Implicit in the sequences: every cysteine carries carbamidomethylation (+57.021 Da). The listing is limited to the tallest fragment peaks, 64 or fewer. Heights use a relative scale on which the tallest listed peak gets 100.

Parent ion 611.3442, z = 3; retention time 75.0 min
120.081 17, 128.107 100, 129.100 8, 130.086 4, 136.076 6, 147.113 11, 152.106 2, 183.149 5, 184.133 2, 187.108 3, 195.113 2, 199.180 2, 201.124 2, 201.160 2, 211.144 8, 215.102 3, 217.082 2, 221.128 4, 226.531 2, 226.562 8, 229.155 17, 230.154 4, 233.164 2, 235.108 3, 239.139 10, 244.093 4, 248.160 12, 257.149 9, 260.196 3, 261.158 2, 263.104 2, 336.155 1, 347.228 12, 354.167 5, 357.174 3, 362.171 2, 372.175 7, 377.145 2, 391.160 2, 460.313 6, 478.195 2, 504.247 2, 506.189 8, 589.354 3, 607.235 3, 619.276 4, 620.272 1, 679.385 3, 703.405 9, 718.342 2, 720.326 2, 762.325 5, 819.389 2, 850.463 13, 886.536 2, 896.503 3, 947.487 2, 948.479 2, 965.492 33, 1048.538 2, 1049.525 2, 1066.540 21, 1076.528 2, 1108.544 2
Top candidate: VDFLIDDKNVQSVVIK 0.90
Modifications: none
Chemical formula: C83H138N20O26
Monoisotopic mass: 1831.0091 Da
Precursor error: +0.9 ppm
Share of listed intensity explained: 11%
Cleavages seen: 6 of 15
Protein: Polymerase/histidinol phosphatase N-terminal domain-containing protein (Ferpe_0423, H9UAM0)
Stretches of unproven order: V1-D2, I5-K8, N9-V14
Fragment ions: [(120.081, "F immonium"), (130.086, "y1-NH3"), (147.113, "y1"), (187.108, "a2"), (215.102, "b2"), (260.196, "y2"), (362.171, "b3"), (679.385, "y12++"), (886.536, "y8")]

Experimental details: The origin of the sample is Fervidobacterium pennivorans DSM 9078. Recorded for this sample: strain: DSM 9078; genome: CP003260. The peptides result from digestion with trypsin. Acquisition was done on Orbitrap Exploris 480.